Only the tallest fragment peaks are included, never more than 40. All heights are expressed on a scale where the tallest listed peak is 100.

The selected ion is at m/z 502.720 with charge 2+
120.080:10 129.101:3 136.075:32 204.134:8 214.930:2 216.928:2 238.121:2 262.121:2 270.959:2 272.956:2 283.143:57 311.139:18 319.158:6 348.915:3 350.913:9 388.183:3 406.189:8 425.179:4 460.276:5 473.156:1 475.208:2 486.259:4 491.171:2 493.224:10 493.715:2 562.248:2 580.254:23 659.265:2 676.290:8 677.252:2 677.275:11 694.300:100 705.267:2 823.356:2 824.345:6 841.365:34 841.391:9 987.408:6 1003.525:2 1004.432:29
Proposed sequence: YFNSSSDGK
ID confidence: 99%
Formula: C43H61N11O17
Calculated monoisotopic mass: 1003.4247 Da
Share of listed intensity explained: 86%
Backbone bonds with an ion: 7 of 8
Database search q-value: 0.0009
Order not shown by the fragments: G8-K9
Interpreted peaks:
F immonium 120.080
y_1-H2O+ 129.101
Y immonium 136.075
y_2+ 204.134
a_2+ 283.143
b_2+ 311.139
y_3+ 319.158
y_4-H2O+ 388.183
y_4+ 406.189
b_3+ 425.179
y_5-H2O+ 475.208
y_5+ 493.224
prec-H2O++ 493.715
y_6-H2O+ 562.248
y_6+ 580.254
y_7-H2O+ 676.290
y_7-NH3+ 677.275
y_7+ 694.300
y_8-H2O+ 823.356
y_8-NH3+ 824.345
y_8+ 841.365
prec+ 1004.432

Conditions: The analysed material came from Pseudomonas syringae. Culture supernatants concentrated (3 kDa), acetone precipitated, solubilized in urea/thiourea/CHAPS, trypsin digested; micro-LC C18, TripleTOF 5600+, DDA and DIA (SWATH) label-free. Protease: trypsin. Run on TripleTOF 5600.